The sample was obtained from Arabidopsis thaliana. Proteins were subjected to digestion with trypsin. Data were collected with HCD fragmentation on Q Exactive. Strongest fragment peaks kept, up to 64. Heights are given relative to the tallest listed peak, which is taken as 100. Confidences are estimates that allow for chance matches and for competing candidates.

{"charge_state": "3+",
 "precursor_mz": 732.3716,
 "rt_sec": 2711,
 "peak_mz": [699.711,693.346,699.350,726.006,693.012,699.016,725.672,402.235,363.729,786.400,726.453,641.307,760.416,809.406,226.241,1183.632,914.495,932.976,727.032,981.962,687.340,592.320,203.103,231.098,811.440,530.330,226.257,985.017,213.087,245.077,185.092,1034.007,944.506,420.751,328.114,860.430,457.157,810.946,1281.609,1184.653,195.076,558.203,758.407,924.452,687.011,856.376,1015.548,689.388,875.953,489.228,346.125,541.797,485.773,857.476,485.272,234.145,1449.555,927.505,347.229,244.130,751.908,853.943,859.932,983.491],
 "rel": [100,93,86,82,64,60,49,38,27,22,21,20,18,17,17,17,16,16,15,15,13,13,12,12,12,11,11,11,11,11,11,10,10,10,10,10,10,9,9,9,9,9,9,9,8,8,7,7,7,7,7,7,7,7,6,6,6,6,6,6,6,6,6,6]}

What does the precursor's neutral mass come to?
By the relation M = (m/z − 1.00728) × 3, M is 2194.093 Da.

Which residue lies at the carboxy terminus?
Lysine (K)

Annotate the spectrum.
m/z 347.229: y3 +TVK
m/z 689.388: y7
m/z 856.376: y8 +S[+79.9663]
m/z 1281.609: y13
m/z 641.307: y13(2+)
m/z 853.943: y17(2+)
m/z 1034.007: y21(2+)
m/z 244.130: b2 +KD
m/z 489.228: b5 +GTS
m/z 786.400: b8 +PTV
m/z 914.495: b9 +K
m/z 541.797: b11(2+) +PA
m/z 860.430: b18(2+)
m/z 758.407: y8-H3PO4
m/z 857.476: y9-H3PO4
m/z 944.506: y10-H3PO4
m/z 1015.548: y11-H3PO4
m/z 1183.632: y13-H3PO4
m/z 592.320: y13-H3PO4(2+)
m/z 927.505: y20-H3PO4(2+)
m/z 985.017: y21-H3PO4(2+)
m/z 811.440: b18-H3PO4(2+)
m/z 875.953: b19-H3PO4(2+)
m/z 699.711: precursor-H3PO4(3+)

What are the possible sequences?
#1 KDGTSPTVKPAASVS[+79.9663]GGVETVK: confident

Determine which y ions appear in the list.
y3, y7, y8, y13, y17 and y21.

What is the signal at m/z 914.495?
That's b9 at m/z 914.495, in other words the first 9 residues (KDGTSPTVK), charge 1+.

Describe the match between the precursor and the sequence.
m/z calculated: 732.3700. Resulting error: +2.2 ppm.

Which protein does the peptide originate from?
T1N15.25 (Q9LP61), residues 364 to 385 (not unique: other genes encoding it, 4).